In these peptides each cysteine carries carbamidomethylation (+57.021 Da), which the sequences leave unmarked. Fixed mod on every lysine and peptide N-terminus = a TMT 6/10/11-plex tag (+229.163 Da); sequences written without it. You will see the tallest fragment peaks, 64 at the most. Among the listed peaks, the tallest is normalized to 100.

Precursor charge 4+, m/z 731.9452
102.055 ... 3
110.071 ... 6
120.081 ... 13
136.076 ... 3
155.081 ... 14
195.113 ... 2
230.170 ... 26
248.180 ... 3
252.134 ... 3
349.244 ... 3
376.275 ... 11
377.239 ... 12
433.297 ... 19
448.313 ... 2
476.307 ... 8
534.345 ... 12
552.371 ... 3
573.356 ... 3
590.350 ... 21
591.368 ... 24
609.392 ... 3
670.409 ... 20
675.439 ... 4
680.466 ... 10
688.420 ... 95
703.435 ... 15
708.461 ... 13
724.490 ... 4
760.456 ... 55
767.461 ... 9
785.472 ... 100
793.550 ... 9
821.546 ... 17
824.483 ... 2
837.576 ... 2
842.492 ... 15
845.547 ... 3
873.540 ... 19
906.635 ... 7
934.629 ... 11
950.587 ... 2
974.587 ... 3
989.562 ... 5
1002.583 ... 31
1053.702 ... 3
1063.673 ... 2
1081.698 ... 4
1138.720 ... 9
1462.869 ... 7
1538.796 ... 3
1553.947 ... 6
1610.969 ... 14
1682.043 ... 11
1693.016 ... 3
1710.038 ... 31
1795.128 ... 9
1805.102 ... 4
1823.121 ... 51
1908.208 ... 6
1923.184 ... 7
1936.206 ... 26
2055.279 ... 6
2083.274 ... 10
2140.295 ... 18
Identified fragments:
| m/z | ion |
|---|---|
| 102.06 | E immonium |
| 120.08 | F immonium |
| 155.08 | GP internal |
| 195.11 | PP internal |
| 230.17 | intact tag |
| 252.13 | GPP internal |
| 349.24 | a1 |
| 376.28 | y1 |
| 377.24 | b1 |
| 433.30 | y2 |
| 448.31 | a2 |
| 476.31 | b2 |
| 534.35 | y3 |
| 552.37 | PPK internal |
| 573.36 | y4-H2O |
| 590.35 | b3 |
| 591.37 | y4 |
| 609.39 | PPKG internal |
| 670.41 | y5-H2O |
| 675.44 | a4 |
| 688.42 | y5 |
| 703.44 | b4 |
| 708.46 | PPKGV internal |
| 724.49 | PKGVL internal |
| 760.46 | b5 |
| 767.46 | y6-H2O |
| 785.47 | y6 |
| 821.55 | PPKGVL internal |
| 824.48 | y7-H2O |
| 837.58 | PKGVLL internal |
| 842.49 | y7 |
| 845.55 | a6 |
| 873.54 | b6 |
| 974.59 | a7 |
| 989.56 | y8 |
| 1002.58 | b7 |
| 1553.95 | b10 |
| 1610.97 | b11 |
| 1682.04 | a12 |
| 1693.02 | b12-NH3 |
| 1710.04 | b12 |
| 1795.13 | a13 |
| 1805.10 | b13-H2O |
| 1823.12 | b13 |
| 1908.21 | a14 |
| 1923.18 | y15 |
| 1936.21 | b14 |
| 2055.28 | a15 |
| 2083.27 | b15 |
| 2140.30 | b16 |
Matches:
1. FVNLGIEPPKGVLLFGPPGTGK (confidence 99%)
Modifications: only the fixed ones
Cleavages seen: 19 of 21
Source protein: 26S proteasome regulatory subunit 7 (PSMC2, P35998)
Taxon: Homo sapiens

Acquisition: Sample origin: Homo sapiens. Sample details: material: esophageal biopsy; multiplexed: Barrett's esophagus, paired adjacent normal and non-Barrett's control biopsies. enzyme=trypsin. Mass spectrometer used: Q Exactive HF-X. Charge deconvolution was applied to those fragments whose charge was readable.